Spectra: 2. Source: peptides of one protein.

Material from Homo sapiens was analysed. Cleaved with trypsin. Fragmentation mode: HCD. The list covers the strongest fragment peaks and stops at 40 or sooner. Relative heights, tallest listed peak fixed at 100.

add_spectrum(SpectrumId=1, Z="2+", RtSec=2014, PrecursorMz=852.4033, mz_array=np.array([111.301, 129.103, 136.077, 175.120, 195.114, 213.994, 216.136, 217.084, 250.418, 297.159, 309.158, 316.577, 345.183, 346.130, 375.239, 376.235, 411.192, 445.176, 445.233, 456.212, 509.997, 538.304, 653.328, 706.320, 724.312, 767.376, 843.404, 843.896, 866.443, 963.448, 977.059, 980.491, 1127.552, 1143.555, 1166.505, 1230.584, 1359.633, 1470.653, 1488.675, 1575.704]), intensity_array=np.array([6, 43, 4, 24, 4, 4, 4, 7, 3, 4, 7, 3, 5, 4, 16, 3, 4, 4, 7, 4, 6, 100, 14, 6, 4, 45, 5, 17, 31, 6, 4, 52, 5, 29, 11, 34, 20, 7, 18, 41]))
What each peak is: 175.120: y1 +R; 375.239: y3 +SL; 538.304: y4 +Y; 653.328: y5 +D; 767.376: y6 +N; 866.443: y7 +V; 980.491: y8 +N; 1143.555: y9 +Y; 1230.584: y10 +S; 1359.633: y11 +E; 1488.675: y12 +E; 1575.704: y13 +S; 216.136: b2 +KS; 345.183: b3 +E; 1166.505: b10; 1470.653: y12-H2O; 456.212: b4-H2O; 706.320: b6-H2O; 843.404: precursor-H2O 2+; 843.896: precursor-NH3 2+; 217.084: int. SE; 346.130: int. SEE; 136.077: immonium Y
Peptide: KSEESYNVNDYSLR
Certainty: secure, 99%

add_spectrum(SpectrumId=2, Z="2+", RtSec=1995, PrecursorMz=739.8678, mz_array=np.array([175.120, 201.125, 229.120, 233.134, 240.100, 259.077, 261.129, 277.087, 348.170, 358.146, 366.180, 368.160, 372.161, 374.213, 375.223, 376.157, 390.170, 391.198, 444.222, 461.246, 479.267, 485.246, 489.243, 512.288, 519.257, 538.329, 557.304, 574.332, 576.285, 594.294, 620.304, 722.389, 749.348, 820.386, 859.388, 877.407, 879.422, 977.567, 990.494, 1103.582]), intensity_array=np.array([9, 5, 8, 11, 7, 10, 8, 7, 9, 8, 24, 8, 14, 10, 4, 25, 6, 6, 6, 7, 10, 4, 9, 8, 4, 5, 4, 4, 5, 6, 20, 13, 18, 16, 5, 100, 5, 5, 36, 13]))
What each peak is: 175.120: y1 +R; 391.198: y3 +SE; 519.257: y4 +Q; 620.304: y5 +T; 749.348: y6 +E; 820.386: y7 +A; 877.407: y8 +G; 990.494: y9 +L; 1103.582: y10 +L; 229.120: b2 +VE; 376.157: b3 +M(+15.99); 489.243: b4 +L; 358.146: b3-H2O; 538.329: b5-CH4SO; 201.125: a2; 461.246: a4; 233.134: int. M(+15.99)L-CO; 259.077: int. EM(+15.99)-H2O; 261.129: int. M(+15.99)L; 277.087: int. EM(+15.99); 372.161: int. EM(+15.99)L-H2O; 374.213: int. M(+15.99)LL; 390.170: int. EM(+15.99)L
Peptide: VEM(+15.99)LLGAETQSER
Certainty: secure, 99%

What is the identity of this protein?
Rho guanine nucleotide exchange factor 26 (ARHGEF26, Q96DR7).

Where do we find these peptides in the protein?
KSEESYNVNDYSLR (696-709), VEMLLGAETQSER (758-770).

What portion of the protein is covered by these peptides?
They cover 3% of the protein, 27 of its 871 residues.